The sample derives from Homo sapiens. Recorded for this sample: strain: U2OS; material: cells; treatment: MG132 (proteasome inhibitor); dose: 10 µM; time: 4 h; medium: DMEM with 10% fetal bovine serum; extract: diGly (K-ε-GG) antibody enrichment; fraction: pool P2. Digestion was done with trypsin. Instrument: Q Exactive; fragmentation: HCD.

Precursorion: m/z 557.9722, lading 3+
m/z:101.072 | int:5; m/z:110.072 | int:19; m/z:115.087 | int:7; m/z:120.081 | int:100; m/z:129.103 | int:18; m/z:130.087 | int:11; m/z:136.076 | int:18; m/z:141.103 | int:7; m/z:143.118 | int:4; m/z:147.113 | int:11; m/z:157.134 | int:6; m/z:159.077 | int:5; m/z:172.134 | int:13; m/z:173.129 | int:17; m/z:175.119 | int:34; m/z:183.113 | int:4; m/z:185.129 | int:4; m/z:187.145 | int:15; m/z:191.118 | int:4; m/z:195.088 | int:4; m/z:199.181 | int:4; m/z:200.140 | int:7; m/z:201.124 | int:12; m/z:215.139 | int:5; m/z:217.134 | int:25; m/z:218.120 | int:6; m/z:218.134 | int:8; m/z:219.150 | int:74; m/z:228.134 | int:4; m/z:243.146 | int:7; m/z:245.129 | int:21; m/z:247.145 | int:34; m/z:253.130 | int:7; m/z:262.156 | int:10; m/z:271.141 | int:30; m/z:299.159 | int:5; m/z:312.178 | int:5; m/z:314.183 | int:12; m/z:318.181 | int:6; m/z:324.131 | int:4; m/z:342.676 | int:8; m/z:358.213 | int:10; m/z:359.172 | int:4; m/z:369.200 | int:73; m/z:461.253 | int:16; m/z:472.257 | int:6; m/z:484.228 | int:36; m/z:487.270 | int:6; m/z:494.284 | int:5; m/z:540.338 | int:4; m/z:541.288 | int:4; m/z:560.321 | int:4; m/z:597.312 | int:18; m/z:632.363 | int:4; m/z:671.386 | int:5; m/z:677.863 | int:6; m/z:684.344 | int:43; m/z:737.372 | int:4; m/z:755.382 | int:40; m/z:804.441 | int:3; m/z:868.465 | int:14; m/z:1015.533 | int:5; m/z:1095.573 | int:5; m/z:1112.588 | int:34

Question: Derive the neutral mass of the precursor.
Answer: Computed: 1670.895 Da. Method: (m/z − 1.00728) × 3.

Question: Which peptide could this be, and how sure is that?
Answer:
  VFAK[GG]PFLASLDGHR	99%

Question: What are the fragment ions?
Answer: [(110.072, "imm. H"), (120.081, "imm. F"), (157.134, "int. LA-CO"), (159.077, "int. AS"), (173.129, "int. SL-CO"), (175.119, "y1"), (183.113, "int. SL-H2O"), (185.129, "int. LA"), (195.088, "int. GH"), (201.124, "int. SL"), (217.134, "int. PF-CO"), (219.150, "a2"), (245.129, "int. PF"), (247.145, "b2"), (299.159, "y5++"), (312.178, "y2"), (314.183, "int. AK[GG]"), (318.181, "b3"), (342.676, "y6++"), (358.213, "int. PFL"), (369.200, "y3"), (461.253, "int. FAK[GG]"), (484.228, "y4"), (487.270, "int. K[GG]PF"), (560.321, "b4"), (597.312, "y5"), (677.863, "y11++"), (684.344, "y6"), (737.372, "y7-H2O"), (755.382, "y7"), (804.441, "b6"), (868.465, "y8"), (1015.533, "y9"), (1112.588, "y10")]

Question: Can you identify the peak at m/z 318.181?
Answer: The m/z 318.181 peak is b3, meaning the first 3 residues (VFA), charge 1+.

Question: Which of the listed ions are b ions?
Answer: b2, b3, b4 and b6.